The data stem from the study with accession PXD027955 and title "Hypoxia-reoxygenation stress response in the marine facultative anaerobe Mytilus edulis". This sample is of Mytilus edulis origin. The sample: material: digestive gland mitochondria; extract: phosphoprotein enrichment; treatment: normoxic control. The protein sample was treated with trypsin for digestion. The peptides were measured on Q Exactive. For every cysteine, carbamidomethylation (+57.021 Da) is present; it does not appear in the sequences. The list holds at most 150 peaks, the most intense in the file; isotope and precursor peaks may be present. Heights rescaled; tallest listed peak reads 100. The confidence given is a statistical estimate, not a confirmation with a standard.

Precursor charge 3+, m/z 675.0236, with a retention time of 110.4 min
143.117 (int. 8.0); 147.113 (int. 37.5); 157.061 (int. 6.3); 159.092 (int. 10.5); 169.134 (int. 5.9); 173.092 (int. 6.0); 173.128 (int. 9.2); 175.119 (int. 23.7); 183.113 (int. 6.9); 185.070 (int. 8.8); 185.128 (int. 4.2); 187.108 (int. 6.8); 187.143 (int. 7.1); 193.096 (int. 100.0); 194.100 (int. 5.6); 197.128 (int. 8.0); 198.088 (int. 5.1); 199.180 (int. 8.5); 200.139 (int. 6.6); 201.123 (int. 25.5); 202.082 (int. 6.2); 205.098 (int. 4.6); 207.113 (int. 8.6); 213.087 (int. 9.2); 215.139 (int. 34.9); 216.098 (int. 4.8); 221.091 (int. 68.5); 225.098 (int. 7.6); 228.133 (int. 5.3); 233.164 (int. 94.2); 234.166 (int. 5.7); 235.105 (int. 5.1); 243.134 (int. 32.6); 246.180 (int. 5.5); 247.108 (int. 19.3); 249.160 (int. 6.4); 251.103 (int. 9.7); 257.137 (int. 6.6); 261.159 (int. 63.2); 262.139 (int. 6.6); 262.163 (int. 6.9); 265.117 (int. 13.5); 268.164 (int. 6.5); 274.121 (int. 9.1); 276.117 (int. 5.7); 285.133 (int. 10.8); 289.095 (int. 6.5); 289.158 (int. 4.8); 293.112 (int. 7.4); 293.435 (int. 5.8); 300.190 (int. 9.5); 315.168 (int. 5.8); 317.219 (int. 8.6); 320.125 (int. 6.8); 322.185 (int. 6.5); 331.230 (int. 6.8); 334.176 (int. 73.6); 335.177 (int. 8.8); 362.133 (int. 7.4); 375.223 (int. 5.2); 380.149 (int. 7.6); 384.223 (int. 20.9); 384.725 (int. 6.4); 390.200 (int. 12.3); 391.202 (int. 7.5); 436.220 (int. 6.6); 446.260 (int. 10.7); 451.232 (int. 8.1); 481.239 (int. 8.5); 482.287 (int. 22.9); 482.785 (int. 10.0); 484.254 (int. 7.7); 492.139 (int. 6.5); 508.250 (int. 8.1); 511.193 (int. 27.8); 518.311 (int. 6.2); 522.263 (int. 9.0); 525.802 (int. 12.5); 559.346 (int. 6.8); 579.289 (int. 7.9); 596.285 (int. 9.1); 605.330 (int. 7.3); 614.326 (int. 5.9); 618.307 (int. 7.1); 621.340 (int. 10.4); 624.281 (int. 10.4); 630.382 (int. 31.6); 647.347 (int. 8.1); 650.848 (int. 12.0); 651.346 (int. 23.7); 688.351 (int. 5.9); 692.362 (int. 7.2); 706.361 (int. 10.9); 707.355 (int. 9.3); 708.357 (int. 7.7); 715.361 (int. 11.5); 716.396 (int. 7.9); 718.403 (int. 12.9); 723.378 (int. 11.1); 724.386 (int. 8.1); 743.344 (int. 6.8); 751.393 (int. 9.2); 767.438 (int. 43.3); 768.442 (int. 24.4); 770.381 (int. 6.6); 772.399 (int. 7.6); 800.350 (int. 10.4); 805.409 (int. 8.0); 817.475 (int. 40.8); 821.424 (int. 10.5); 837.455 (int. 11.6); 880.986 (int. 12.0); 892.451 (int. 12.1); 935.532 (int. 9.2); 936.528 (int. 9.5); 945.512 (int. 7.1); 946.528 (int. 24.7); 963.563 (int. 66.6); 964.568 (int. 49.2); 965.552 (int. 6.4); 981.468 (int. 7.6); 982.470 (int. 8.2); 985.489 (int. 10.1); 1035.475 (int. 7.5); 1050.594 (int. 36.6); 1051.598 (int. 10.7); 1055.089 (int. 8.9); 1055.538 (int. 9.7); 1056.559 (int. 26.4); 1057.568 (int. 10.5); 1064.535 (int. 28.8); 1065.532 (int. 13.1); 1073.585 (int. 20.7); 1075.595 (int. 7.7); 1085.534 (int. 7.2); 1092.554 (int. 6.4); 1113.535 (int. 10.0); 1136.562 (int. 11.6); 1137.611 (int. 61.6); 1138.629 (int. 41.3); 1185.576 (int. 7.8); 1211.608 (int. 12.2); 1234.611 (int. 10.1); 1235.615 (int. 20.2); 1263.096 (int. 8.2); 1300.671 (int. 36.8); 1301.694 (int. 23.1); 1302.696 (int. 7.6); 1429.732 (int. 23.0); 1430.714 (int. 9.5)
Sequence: GYIFIEYSSPVHALEAVK (confidence 0.99)
Elemental formula: C96H143N21O27
Error: +1.4 ppm
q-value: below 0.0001
Observed mass: 2022.049 Da
Order taken from the database: G1-Y2, P10-V11
Assigned peaks: 193.10 (a2); 233.16 (internal IF-CO); 334.18 (b3); 221.09 (b2); 963.56 (y9); 261.16 (internal IF); 1137.61 (y11); 964.57 (y9 isotope); 767.44 (y7); 147.11 (y1); 1300.67 (y12); 1050.59 (y10); 215.14 (internal IE-CO); 243.13 (internal IE); 630.38 (y6); 946.53 (y9-NH3); 768.44 (y7 isotope); 1429.73 (y13); 482.29 (y9++); 384.22 (y7++); 265.12 (internal EY-CO); 525.80 (y10++); 390.20 (internal FIE); 650.85 (y12++); 715.36 (y13++); 723.38 (b6); 706.36 (y13-H2O++); 446.26 (y4); 1051.60 (y10 isotope); 482.79 (y9++ isotope); 251.10 (internal YS); 300.19 (y3-NH3); 335.18 (b3 isotope); 317.22 (y3); 481.24 (b4); 647.35 (internal PVHALE); 724.39 (b6 isotope); 451.23 (internal HALE); 197.13 (internal PV); 293.11 (internal EY); 262.16 (internal IF isotope); 559.35 (y5); 322.19 (internal HAL); 384.73 (y7++ isotope); 518.31 (internal PVHAL); 169.13 (internal PV-CO); 234.17 (internal IF-CO isotope); 194.10 (a2 isotope); 246.18 (y2); 375.22 (y7-H2O++); 185.13 (internal AL)